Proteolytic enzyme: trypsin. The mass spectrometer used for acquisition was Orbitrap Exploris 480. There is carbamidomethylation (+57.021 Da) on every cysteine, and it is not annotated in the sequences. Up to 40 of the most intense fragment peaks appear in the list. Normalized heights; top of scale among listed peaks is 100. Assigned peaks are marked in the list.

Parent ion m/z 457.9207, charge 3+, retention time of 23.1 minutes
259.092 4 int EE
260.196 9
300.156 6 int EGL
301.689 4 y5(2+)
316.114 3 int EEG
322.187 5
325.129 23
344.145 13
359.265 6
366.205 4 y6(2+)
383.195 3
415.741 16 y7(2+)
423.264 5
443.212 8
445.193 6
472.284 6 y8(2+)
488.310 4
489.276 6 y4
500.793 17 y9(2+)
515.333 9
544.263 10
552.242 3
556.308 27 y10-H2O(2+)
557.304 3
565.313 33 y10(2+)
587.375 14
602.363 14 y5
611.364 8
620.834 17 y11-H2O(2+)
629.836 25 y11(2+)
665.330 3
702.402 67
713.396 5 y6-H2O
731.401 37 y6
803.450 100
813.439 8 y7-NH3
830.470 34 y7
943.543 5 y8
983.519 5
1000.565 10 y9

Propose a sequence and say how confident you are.
LEEGLVELRGEK
Certainty: 0.99
Not ruled out: nothing close

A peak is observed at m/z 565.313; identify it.
Ion y10(2+) is the peak at m/z 565.313: the last 10 residues (EGLVELRGEK), charge 2+.

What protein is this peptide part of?
C4-dicarboxylate transporter DcuA (dcuA, P0ABN7), residues 204 to 215.

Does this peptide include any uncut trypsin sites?
1, namely after R9.